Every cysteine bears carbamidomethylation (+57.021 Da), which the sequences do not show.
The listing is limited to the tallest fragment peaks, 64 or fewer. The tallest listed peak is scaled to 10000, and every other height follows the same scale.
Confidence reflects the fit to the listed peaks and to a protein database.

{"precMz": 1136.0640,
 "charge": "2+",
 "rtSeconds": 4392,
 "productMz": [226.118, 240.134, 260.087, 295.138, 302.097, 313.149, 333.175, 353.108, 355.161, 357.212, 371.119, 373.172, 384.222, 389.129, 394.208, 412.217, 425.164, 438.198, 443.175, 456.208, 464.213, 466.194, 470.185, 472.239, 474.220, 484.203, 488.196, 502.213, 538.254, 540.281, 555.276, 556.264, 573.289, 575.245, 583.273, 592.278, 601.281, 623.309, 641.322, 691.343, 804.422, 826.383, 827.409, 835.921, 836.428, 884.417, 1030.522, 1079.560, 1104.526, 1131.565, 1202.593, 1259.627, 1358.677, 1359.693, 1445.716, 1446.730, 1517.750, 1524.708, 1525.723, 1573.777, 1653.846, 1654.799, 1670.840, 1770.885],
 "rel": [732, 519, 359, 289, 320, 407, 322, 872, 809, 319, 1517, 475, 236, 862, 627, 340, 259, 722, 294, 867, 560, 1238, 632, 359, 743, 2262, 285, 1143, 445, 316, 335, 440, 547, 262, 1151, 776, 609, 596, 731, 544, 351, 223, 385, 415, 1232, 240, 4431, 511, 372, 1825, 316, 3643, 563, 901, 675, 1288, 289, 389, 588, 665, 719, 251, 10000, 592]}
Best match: EDGSIVPGASVGATPELVQMADK [very strong]
Modifications: none
Share of listed intensity explained: 67%
Source protein: Acetyl-CoA hydrolase (SMACR_09176, A0A8S8ZFY2)
Residues: 156-178
Precursor neutral mass: 2270.113 Da
Annotation: y3 (333.175), y4 (464.213), y5 (592.278), y6 (691.343), y7 (804.422), y9 (1030.522), y10 (1131.565), y11 (1202.593), y12 (1259.627), y13 (1358.677), y14 (1445.716), y16 (1573.777), y17 (1670.840), y17++ (835.921), b3 (302.097), b4 (389.129), b5 (502.213), b6 (601.281), b9 (826.383), y5-NH3 (575.245), y17-NH3++ (827.409), b4-H2O (371.119), b5-H2O (484.203), b6-H2O (583.273), a5 (474.220), a6 (573.289), int. PGA (226.118), int. DGS (260.087), int. PGAS (313.149), int. GSIV (357.212), int. DGSI (373.172), int. PGASV (412.217)

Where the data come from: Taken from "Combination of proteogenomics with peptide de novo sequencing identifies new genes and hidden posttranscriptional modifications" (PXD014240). The sample is from Sordaria macrospora. Sample conditions: strain: R19027 (wild type); genotype: wild type; genome: PRJNA391581; material: mycelium; time: 7 days; medium: BMM liquid medium; method: trypsin digestion, pH 8. Protein digestion was performed with trypsin.